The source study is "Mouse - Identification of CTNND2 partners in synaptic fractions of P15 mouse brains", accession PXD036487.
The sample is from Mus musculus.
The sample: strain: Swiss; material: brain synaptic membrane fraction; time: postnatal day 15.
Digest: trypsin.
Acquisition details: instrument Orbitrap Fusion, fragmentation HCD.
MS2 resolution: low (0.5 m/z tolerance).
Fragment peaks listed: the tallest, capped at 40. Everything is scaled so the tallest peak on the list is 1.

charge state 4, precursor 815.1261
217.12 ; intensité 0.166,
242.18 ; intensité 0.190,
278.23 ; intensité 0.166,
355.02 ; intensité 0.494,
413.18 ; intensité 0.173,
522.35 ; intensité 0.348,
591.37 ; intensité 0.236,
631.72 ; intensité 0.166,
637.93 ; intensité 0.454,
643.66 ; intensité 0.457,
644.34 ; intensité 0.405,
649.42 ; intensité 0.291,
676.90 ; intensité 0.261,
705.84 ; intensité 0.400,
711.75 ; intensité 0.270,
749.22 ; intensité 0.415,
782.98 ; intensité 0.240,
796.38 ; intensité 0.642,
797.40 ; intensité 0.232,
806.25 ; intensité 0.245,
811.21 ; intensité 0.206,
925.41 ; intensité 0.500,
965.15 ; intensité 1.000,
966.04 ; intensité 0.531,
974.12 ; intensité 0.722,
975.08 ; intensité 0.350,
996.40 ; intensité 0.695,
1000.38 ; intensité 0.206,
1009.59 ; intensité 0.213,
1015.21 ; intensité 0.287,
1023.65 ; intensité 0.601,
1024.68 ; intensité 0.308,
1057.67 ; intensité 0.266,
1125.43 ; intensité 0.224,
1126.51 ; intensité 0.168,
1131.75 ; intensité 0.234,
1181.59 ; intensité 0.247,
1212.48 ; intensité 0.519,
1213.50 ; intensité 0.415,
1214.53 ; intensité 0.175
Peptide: ASTPYNHHGSRDSGPPPSTVSEAEFEEIMK
Estimated probability: 90%
Formula: C139H209N39O50S; Calculated mass: 3256.4731 Da; Precursor mass error: +0.7 ppm; Bonds covered: 11 of 29; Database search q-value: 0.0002; From protein: Cleavage and polyadenylation specificity factor subunit 7 (Cpsf7, Q8BTV2); Observed mass: 3256.475 Da; Residues whose order the peaks leave open: A1-T3, P4-S13, G14-P15, P16-T19, E26-I28, M29-K30
Assignments:
974.12,b19++
996.40,y8+
796.38,y6+
1023.65,b20++
1212.48,y10+
925.41,y7+
1213.50,y10+ 13C
705.84,b13++
522.35,b15+++
649.42,y5+
711.75,b21+++
782.98,b15++
1131.75,b22++
797.40,y6+ 13C
1125.43,y9+
1000.38,y27+++
1126.51,y9+ 13C
278.23,y2+